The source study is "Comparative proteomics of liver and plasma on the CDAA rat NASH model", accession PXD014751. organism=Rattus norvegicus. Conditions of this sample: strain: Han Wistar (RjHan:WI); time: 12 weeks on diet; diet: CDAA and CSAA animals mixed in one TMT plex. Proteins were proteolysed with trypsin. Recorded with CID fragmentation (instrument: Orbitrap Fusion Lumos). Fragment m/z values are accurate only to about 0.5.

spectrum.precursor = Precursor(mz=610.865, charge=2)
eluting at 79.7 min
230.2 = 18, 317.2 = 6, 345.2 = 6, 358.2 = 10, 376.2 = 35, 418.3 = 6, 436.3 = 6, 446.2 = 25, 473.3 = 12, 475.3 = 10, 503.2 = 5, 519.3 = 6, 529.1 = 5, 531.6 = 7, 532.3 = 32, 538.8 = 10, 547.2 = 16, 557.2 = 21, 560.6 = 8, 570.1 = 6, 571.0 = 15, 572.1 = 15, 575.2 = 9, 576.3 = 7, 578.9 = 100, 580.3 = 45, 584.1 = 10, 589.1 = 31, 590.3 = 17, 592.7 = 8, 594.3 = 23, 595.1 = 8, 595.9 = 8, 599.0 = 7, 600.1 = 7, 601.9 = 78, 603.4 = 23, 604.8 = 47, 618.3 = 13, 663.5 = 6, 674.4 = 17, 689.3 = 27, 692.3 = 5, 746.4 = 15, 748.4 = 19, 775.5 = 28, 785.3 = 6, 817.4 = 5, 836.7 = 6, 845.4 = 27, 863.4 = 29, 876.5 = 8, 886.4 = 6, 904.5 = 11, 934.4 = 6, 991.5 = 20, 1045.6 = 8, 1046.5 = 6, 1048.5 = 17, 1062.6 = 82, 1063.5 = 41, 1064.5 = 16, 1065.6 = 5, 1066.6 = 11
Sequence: [TMT6plex]-SETAAGVK[TMT6plex] 0.99
Modified residues: a TMT 6/10/11-plex tag on the N-terminus and a TMT 6/10/11-plex tag on K8 | Elemental formula: C47[13C]8H95N11[15N]2O17 | Explained intensity: 35% | Protein: Exosome complex component 10 (Exosc10, D4A1X2) | Location: 584-591 | Protein's organism: Rattus norvegicus | Neutral mass: 1219.715 Da | Order not shown by the fragments: none
Peak identities:
317.2 → b(1)
358.2 → y(1)-H2O
376.2 → y(1)
418.3 → a(2)
446.2 → b(2)
475.3 → y(2)
519.3 → a(3)
529.1 → b(3)-H2O
532.3 → y(3)
547.2 → b(3)
601.9 → precursor-H2O++
603.4 → y(4)
618.3 → b(4)
674.4 → y(5)
689.3 → b(5)
746.4 → b(6)
775.5 → y(6)
817.4 → a(7)
845.4 → b(7)
886.4 → y(7)-H2O
904.5 → y(7)